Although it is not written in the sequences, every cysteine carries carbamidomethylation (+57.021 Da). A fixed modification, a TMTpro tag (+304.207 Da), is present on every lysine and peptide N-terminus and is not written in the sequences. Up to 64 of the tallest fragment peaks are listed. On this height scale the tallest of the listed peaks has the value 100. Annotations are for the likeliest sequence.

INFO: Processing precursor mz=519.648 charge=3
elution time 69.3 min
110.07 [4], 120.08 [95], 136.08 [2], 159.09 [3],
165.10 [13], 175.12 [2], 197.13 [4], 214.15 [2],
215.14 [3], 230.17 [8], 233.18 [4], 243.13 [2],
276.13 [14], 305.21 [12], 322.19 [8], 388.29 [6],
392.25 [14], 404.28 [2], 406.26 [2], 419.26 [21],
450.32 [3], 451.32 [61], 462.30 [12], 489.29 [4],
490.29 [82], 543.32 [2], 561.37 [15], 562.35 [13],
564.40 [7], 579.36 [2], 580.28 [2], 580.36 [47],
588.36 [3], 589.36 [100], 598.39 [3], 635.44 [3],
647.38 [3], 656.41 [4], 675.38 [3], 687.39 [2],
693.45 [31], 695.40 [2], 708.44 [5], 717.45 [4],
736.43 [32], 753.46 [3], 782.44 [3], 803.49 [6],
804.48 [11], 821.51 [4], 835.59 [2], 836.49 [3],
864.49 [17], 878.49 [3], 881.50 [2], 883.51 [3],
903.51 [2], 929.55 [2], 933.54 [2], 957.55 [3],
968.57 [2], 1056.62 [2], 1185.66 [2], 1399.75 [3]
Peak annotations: y1 +K = 451.32 | y2 +E = 580.36 | y3 +L = 693.45 | y4 +Q = 821.51 | y5 +F = 968.57 | b1 +N = 419.26 | b2 +A = 490.29 | b3 +V = 589.36 | b4 +F = 736.43 | b5 +Q = 864.49 | y2-H2O = 562.35 | y4-H2O = 803.49 | y4-NH3 = 804.48 | a2 = 462.30 | a3 = 561.37 | a4 = 708.44 | a5 = 836.49 | LE-CO internal = 215.14 | LE internal = 243.13 | FQ internal = 276.13 | imm F = 120.08 | tag ion = 305.21
Interpretation: NAVFQLEK
How sure: very high
Share of listed intensity explained: 79% | Cleavages seen: 7 of 7 | Protein match: Ubiquitin-like modifier activating enzyme 6 (Uba6, A0ABK0LTY5) | Protein positions: 1087-1094 | Observed mass: 1555.922 Da | Order taken from the database: none

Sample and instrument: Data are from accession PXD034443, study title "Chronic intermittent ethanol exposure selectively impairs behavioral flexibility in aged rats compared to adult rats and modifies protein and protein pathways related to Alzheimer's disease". The sample originates from Rattus norvegicus. The sample: material: hippocampus; time: young adult (8 weeks old at start); tmt mix: ethanol gavage and water gavage rats; fraction: 10. Proteins were digested with trypsin. Source instrument: Q Exactive HF.